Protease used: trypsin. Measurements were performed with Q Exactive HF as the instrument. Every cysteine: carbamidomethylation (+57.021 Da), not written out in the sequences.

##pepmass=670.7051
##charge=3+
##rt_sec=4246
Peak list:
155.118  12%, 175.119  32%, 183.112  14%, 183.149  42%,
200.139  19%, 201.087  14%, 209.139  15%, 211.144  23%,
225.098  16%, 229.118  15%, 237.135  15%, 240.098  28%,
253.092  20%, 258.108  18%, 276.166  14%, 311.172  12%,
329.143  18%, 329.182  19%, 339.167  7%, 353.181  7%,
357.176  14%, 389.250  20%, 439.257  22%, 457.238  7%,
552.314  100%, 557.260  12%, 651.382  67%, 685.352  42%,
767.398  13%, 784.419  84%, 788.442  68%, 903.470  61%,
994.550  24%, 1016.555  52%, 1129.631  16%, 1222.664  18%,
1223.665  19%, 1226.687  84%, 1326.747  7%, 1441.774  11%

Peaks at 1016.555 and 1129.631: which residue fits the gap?
Spacing 113.076 -> leucine or isoleucine (L/I), residue mass 113.084.

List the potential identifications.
{"KAEQLDVPILDHVYITR": "almost certain, 99%"}

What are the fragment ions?
y1 175.119
b2-NH3 183.112
internal PI-CO 183.149
b2 200.139
internal AE 201.087
internal HV-CO 209.139
internal PI 211.144
internal DH-CO 225.098
internal LD 229.118
internal HV 237.135
internal EQ-H2O 240.098
internal DH 253.092
internal EQ 258.108
y2 276.166
b3-H2O 311.172
internal AEQ 329.143
b3 329.182
internal QLD 357.176
y3 389.250
internal PILD 439.257
b4 457.238
y4 552.314
y5 651.382
b6 685.352
b7-NH3 767.398
b7 784.419
y6 788.442
y7 903.470
b9 994.550
y8 1016.555
y9 1129.631
b11 1222.664
b11 isotope 1223.665
y10 1226.687
b13-NH3 1441.774